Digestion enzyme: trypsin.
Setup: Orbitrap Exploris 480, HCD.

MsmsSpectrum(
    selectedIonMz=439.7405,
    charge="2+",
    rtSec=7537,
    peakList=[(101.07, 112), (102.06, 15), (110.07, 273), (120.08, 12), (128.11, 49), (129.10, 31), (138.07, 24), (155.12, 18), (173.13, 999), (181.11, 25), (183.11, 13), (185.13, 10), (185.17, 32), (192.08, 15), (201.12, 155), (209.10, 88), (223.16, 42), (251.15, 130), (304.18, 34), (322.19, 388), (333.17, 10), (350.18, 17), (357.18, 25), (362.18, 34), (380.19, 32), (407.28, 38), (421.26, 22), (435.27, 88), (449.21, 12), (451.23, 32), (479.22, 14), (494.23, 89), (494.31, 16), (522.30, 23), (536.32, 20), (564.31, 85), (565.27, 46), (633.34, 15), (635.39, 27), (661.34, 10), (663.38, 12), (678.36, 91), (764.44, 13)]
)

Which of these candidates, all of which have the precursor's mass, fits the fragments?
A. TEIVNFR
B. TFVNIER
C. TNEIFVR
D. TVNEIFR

D = TVNEIFR. Matched b and y fragment ions: 1 for A, 0 for B, 2 for C and 5 for D.

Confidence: good
Matched peaks: imm E 102.06; imm F 120.08; a(2) 173.13; b(2)-H2O 183.11; b(2) 201.12; y(2)-H2O 304.18; y(2) 322.19; int. NEI 357.18; y(3) 435.27; y(4) 564.31; y(5)-NH3 661.34; y(5) 678.36